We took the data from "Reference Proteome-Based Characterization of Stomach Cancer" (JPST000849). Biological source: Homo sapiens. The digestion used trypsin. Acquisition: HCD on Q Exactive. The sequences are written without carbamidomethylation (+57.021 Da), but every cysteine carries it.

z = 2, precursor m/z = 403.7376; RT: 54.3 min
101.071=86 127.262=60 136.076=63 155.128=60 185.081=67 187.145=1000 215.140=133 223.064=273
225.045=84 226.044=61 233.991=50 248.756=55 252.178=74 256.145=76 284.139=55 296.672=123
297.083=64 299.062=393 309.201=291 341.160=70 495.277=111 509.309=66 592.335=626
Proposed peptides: {"TLPWGPK(+8)": "99%"}
Calculated mass: 805.4578 Da; Precursor mass error: +3.6 ppm; Bonds covered: 5 of 6; Taxon: Homo sapiens; Measured neutral mass: 805.461 Da; Order not shown by the fragments: T1-L2
Labelled peaks:
101.071=86 [?] 127.262=60 [?] 136.076=63 [?] 155.128=60 [y1] 185.081=67 [?] 187.145=1000 [a2] 215.140=133 [b2] 223.064=273 [?]
225.045=84 [?] 226.044=61 [?] 233.991=50 [?] 248.756=55 [?] 252.178=74 [y2] 256.145=76 [internal-PW-CO] 284.139=55 [internal-PW] 296.672=123 [y5 2+]
297.083=64 [?] 299.062=393 [?] 309.201=291 [y3] 341.160=70 [internal-PWG] 495.277=111 [y4] 509.309=66 [?] 592.335=626 [y5]